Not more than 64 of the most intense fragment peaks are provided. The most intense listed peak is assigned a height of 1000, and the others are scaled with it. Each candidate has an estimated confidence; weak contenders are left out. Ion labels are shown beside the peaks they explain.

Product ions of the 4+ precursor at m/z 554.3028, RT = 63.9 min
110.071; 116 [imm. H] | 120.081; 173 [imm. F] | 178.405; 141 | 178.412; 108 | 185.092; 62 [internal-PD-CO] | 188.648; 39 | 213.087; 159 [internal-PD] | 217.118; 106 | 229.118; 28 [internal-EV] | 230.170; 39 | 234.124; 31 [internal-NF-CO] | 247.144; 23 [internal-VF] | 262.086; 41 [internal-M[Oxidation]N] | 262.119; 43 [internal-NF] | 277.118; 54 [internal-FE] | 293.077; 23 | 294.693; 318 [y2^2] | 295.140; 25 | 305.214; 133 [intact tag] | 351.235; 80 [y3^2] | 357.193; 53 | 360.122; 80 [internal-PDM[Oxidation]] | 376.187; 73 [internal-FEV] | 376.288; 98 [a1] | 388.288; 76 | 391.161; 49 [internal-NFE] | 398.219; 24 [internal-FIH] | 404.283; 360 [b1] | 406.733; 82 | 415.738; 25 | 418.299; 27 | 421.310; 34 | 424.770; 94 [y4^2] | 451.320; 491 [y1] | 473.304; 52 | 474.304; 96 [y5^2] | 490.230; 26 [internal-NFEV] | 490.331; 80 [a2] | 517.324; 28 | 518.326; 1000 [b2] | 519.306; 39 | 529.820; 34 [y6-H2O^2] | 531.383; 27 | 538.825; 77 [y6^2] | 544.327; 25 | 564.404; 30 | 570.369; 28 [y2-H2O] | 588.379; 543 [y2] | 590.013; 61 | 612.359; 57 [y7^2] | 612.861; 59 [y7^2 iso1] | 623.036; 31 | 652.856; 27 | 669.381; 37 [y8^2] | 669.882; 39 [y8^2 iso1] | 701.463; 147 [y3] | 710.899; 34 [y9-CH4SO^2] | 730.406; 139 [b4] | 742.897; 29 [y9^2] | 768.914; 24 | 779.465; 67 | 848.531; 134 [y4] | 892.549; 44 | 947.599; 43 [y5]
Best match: [TMTpro]-VNPDM[Oxidation]NFEVFIHK[TMTpro] (0.99)
Modifications: a TMTpro tag on the N-terminus, oxidation on M5 and a TMTpro tag on K13; Share of listed intensity explained: 81%; Backbone bonds with an ion: 11 of 12; Taxon: Homo sapiens; Observed mass: 2213.182 Da; Stretches of unproven order: P3-D4

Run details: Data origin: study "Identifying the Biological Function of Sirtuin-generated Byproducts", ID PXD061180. The sample analysed here came from Homo sapiens. The sample: strain: HCT116; material: cell lysate; extract: soluble fraction after 48-58 °C heat gradient; multiplexed treatments: water control, O-acetyl-ADP-ribose, ADP-ribose, nicotinamide, NAD, AMP (1 mM each). The proteins underwent trypsin digestion. Peptides were fragmented with HCD and the spectra were recorded on Orbitrap Fusion Lumos.